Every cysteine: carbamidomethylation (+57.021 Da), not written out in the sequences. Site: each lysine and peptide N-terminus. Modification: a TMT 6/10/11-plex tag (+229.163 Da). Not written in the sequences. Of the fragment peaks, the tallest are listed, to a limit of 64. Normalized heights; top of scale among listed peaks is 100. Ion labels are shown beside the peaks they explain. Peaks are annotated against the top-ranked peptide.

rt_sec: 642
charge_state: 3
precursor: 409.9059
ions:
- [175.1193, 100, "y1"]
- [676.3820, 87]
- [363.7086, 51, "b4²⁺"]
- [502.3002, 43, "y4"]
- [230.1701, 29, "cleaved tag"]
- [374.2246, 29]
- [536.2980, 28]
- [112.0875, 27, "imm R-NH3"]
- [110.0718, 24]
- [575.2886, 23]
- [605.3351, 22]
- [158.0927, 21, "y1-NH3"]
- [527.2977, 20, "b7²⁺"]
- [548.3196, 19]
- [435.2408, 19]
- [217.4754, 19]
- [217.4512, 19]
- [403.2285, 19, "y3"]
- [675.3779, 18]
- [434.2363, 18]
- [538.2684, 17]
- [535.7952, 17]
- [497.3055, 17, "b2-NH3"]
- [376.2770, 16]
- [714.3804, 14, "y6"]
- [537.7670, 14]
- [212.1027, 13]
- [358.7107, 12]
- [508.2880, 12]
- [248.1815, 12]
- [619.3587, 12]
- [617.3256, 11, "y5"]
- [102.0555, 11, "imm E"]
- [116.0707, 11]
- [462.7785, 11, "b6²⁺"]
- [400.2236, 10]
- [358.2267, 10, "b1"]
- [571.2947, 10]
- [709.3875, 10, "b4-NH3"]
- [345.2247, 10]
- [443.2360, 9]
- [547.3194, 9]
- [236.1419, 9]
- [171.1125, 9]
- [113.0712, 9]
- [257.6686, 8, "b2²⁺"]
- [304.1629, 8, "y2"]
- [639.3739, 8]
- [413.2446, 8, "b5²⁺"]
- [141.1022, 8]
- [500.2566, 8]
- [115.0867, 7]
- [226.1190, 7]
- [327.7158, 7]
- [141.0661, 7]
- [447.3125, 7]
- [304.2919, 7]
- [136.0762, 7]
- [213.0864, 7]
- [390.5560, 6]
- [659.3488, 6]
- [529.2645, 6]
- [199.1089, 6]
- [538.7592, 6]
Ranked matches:
#1 QRPDVVER | 0.99
Precursor mass error: +2.0 ppm; Explained intensity: 39%; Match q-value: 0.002; Peptide ends: one end was not made by the enzyme

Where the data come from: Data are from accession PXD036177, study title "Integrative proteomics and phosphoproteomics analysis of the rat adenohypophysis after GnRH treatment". Source species: Rattus norvegicus. The sample: material: adenohypophysis; multiplexed conditions: negative control and GnRH (gonadorelin) treated. Protease: trypsin. Run on Q Exactive HF, fragmented with HCD.